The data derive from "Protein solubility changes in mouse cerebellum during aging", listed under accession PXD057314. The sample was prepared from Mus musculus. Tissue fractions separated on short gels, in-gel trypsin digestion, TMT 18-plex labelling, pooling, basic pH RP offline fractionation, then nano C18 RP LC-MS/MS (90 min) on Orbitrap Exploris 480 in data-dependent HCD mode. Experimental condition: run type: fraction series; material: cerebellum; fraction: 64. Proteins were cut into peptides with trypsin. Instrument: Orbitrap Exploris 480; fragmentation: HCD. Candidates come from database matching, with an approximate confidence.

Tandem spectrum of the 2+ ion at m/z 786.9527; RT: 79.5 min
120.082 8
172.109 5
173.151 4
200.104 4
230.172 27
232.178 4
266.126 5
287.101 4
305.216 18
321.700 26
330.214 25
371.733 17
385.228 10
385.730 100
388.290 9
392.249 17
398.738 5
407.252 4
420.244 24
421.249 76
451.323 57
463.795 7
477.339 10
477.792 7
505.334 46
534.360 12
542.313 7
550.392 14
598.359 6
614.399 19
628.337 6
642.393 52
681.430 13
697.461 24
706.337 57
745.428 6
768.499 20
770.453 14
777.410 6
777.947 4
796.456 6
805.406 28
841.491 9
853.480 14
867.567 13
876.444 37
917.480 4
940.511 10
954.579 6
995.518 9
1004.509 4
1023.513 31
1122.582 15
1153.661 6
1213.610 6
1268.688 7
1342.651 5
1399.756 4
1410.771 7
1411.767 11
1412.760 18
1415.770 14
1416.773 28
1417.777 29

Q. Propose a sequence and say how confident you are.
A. [+304.2071]-DGGGDVAFVK[+304.2071] - 0.99

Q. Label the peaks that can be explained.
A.
y1 +K[+304.2071] 451.323
y2 +V 550.392
y3 +F 697.461
y4 +A 768.499
y5 +V 867.567
y9 1153.661
b1 +[+304.2071]-D 420.244
b5 706.337
b6 +V 805.406
b7 +A 876.444
b8 +F 1023.513
b9 +V 1122.582
a1 392.249
a6 777.410
a8 995.518
prec-H2O^2 777.947
internal GGGD 287.101
imm(F) 120.082
intact tag 305.216